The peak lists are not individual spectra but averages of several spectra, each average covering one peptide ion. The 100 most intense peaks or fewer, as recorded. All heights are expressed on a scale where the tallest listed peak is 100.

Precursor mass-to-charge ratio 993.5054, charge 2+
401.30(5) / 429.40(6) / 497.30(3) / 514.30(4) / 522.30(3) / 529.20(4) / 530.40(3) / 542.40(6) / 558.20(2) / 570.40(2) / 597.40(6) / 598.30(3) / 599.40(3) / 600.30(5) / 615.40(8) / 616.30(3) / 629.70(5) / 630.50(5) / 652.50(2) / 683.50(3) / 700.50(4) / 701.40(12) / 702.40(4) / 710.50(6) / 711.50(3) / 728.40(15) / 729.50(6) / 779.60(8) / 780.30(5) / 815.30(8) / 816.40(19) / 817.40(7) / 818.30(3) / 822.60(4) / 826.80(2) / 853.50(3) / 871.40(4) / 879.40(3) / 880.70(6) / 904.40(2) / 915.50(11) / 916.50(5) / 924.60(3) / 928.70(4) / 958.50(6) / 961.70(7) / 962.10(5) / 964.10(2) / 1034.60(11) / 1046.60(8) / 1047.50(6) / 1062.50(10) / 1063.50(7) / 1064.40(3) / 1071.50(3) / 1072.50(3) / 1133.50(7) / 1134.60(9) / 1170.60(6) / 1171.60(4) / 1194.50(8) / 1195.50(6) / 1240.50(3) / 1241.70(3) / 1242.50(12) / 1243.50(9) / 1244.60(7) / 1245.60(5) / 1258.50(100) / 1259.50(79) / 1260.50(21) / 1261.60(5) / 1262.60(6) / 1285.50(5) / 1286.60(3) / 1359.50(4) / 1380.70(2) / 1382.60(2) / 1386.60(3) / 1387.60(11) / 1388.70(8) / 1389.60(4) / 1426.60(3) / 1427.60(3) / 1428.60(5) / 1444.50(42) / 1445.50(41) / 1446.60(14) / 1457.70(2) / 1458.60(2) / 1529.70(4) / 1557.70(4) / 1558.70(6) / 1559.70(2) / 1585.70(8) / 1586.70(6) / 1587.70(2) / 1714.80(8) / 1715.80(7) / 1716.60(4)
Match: LLMAIGEPVM(ox)VDTAQEPR 99%
Modifications: oxidation on M10
Matched intensity: 59%
Cleavages seen: 13 of 17
Source protein: Serine/threonine kinase YeaG (yeaG, P0ACY3)
Location: 42-59
Species: Escherichia coli
Ions assigned:
514.30,a5
529.20,y4
542.40,b5
600.30,y5
701.40,y6
702.40,y6 13C
728.40,b7
729.50,b7 13C
815.30,y15++
816.40,y7
817.40,y7 13C
915.50,y8
916.50,y8 13C
924.60,b9
1062.50,y9
1063.50,y9 13C
1071.50,b10
1170.60,b11
1171.60,b11 13C
1240.50,y11-H2O
1258.50,y11
1259.50,y11 13C
1386.60,b13
1387.60,y12
1388.70,y12 13C
1426.60,y13-H2O
1427.60,y13-NH3
1444.50,y13
1445.50,y13 13C
1457.70,b14
1458.60,b14 13C
1557.70,y14
1585.70,b15
1586.70,b15 13C
1714.80,b16
1715.80,b16 13C

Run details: Origin (species): Escherichia coli. Fragmentation mode: CID. Fragment tolerance: 0.5 m/z.